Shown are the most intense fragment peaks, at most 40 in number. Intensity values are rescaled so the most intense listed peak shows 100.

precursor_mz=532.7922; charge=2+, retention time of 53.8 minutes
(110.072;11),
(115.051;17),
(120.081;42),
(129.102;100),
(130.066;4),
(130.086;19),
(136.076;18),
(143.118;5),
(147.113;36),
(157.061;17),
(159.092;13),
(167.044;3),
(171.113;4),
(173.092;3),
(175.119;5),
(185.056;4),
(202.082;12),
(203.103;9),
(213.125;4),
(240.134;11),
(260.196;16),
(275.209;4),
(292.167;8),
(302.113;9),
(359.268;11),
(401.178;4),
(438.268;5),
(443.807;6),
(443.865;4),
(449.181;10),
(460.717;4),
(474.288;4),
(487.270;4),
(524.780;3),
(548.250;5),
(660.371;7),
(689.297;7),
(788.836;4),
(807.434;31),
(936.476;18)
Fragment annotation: imm. F at 120.081; y1-H2O at 129.102; y1-NH3 at 130.086; y1 at 147.113; imm. W at 159.092; b2-H2O at 240.134; y2 at 260.196; int(WD) at 302.113; y3 at 359.268; int(WDV) at 401.178; int(FWD) at 449.181; y4 at 474.288; int(FWDV) at 548.250; y5 at 660.371; b5-NH3 at 689.297; y6 at 807.434; y7 at 936.476
Candidate sequences:
  KEFWDVLK	99%
Modified residues: none
Explained intensity: 68%
Source protein: SMC-Scp complex subunit ScpB (scpB, A0A0B7GU06)
Position in protein: 68-75
Measured neutral mass: 1063.570 Da
Stretches of unproven order: none

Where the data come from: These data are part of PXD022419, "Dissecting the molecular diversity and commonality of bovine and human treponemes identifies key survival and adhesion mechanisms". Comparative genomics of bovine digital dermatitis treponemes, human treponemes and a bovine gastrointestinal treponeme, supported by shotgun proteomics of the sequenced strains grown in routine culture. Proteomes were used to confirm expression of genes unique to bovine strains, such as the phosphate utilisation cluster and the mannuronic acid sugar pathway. Proteins were digested with trypsin. MS/MS acquired on Q Exactive.